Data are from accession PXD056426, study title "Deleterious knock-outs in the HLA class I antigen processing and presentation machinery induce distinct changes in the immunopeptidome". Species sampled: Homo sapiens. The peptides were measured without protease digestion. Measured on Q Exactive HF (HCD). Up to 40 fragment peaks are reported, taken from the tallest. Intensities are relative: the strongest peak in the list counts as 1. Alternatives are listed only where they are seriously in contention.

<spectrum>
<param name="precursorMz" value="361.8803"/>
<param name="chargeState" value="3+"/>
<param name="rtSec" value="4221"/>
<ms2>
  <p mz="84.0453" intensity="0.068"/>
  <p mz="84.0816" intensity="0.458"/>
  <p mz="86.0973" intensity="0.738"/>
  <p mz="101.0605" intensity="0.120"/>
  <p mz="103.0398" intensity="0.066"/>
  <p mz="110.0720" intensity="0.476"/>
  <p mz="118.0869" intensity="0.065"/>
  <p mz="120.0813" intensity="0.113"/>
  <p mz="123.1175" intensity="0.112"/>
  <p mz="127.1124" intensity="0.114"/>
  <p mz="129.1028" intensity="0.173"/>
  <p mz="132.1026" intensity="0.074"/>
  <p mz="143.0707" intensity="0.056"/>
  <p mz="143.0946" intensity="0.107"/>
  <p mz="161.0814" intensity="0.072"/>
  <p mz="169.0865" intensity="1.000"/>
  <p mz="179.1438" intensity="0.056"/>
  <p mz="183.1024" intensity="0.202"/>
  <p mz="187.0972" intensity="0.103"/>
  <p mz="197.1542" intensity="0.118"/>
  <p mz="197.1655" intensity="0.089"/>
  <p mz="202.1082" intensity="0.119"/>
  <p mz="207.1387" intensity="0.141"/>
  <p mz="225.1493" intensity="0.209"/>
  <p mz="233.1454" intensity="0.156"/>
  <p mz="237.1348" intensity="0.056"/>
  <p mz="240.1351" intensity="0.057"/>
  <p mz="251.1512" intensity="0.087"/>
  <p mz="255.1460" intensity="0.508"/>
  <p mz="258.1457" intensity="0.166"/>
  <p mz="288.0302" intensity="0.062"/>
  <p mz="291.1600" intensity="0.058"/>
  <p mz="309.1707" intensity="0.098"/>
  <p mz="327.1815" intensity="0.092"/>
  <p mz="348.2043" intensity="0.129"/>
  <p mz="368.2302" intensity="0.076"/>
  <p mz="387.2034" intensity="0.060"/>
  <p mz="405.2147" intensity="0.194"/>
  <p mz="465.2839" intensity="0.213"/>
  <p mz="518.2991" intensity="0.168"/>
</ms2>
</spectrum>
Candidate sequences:
* KEFLTPLHV, firm, 99%
PTMs: none; Elemental formula: C52H82N12O13; Calculated monoisotopic mass: 1082.6124 Da; Mass error: +6.1 ppm; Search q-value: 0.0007
Fragment assignments: y1 at 118.09, y2 at 255.15, y3 at 368.23, y4 at 465.28, y4^2+ at 233.15, b2 at 258.15, b3 at 405.21, b4 at 518.30, y2-18 at 237.13, b2-18 at 240.14, b3-18 at 387.20, int. LH at 251.15, int. PLH at 348.20, imm. E-18 at 84.05, imm. K-17 at 84.08, imm. L/I at 86.10, imm. H at 110.07, imm. F at 120.08